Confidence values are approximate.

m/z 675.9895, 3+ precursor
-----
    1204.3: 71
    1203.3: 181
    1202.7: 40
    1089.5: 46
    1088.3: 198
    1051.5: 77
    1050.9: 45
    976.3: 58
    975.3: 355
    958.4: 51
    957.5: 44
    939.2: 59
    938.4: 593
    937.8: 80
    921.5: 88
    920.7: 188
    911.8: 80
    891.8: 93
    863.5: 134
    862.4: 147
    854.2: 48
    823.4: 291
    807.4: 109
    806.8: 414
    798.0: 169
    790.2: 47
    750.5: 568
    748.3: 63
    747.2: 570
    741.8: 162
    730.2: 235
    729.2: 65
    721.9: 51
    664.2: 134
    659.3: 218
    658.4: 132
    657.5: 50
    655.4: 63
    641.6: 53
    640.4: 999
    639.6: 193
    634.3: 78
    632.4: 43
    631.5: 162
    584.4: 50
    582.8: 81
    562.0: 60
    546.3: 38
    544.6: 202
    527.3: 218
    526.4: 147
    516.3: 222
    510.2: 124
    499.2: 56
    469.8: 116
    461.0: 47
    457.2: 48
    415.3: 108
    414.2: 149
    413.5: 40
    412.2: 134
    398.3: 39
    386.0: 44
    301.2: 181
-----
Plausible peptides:
1. ANDILGYDLLDFC(+57.02)TNGPK | 99%
Modified residues: carbamidomethylation on C13
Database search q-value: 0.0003
Assignments: 516.3 [y5]; 823.4 [y7]; 412.2 [y7++]; 938.4 [y8]; 469.8 [y8++]; 1051.5 [y9]; 526.4 [y9++]; 582.8 [y10++]; 640.4 [y11++]; 721.9 [y12++]; 750.5 [y13++]; 414.2 [b4]; 527.3 [b5]; 584.4 [b6]; 747.2 [b7]; 862.4 [b8]; 975.3 [b9]; 891.8 [b16++]; 398.3 [y4-NH3]; 659.3 [y6-NH3]; 631.5 [y11-H2O++]; 510.2 [b5-NH3]; 729.2 [b7-H2O]; 957.5 [b9-H2O]; 958.4 [b9-NH3]; 301.2 [y3 or b3]; 806.8 [y14++ or b14++]; 748.3 [b7 M+1]; 939.2 [y8 M+1]; 976.3 [b9 M+1]

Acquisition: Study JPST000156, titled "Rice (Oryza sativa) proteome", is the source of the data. Material from Oryza sativa was analysed. Conditions of this sample: material: undifferentiated cultured cells; extract: tryptic digest; fraction: IEF fraction 1. For digestion, trypsin was used. The experiment used LTQ Orbitrap as its mass spectrometer. Low-resolution MS/MS; allow 0.5 m/z on fragment masses.